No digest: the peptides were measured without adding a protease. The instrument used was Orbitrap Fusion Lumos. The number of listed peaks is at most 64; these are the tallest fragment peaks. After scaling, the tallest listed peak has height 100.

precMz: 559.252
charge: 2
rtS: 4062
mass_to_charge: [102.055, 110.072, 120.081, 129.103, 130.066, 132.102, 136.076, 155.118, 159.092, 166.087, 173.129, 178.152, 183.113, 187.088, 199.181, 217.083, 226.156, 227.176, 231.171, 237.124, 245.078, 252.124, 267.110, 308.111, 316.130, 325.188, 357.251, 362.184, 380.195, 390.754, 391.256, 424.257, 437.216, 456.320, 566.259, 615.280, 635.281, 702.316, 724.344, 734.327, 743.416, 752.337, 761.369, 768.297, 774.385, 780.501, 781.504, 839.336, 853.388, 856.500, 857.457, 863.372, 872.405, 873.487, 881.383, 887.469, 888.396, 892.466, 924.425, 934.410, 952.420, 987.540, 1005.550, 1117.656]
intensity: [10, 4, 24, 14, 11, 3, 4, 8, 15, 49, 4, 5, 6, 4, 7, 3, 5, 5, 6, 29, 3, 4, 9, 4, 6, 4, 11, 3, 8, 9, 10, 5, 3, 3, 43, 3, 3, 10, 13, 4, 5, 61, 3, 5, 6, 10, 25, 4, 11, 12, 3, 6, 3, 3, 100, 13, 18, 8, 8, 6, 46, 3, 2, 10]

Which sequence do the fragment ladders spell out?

Precursor (2+) at m/z 559.252: neutral mass 1116.489 Da.

b series, N-terminal end first, starting from the mass of a proton (1.007):
b2 267.110: +266.103 = a mass that would fit E + H
b3 380.195: +113.085 = L/I
b4 437.216: +57.021 = G
b5 566.259: +129.043 = E
b6 752.337: +186.078 = W
b7 881.383: +129.046 = E
b8 952.420: +71.037 = A
Subtracting water and the last b ion from MH+: 147.07 = F

The steps fix [266.103 Da]LGEWEAF, where a mass stands for residues that they leave open. L stands for leucine or isoleucine, which have the same mass.

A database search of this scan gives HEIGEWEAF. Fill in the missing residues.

- HE: calculated 266.102, observed 266.103
Its calculated mass is 1116.488 Da, and the precursor gives 1116.489.

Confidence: 99%
Annotation: 102.055 [imm(E)]; 110.072 [imm(H)]; 120.081 [imm(F)]; 159.092 [imm(W)]; 166.087 [y1]; 237.124 [y2]; 267.110 [b2]; 316.130 [internal EW]; 362.184 [b3-H2O]; 380.195 [b3]; 437.216 [b4]; 566.259 [b5]; 724.344 [a6]; 734.327 [b6-H2O]; 752.337 [b6]; 853.388 [a7]; 863.372 [b7-H2O]; 881.383 [b7]; 924.425 [a8]; 934.410 [b8-H2O]; 952.420 [b8]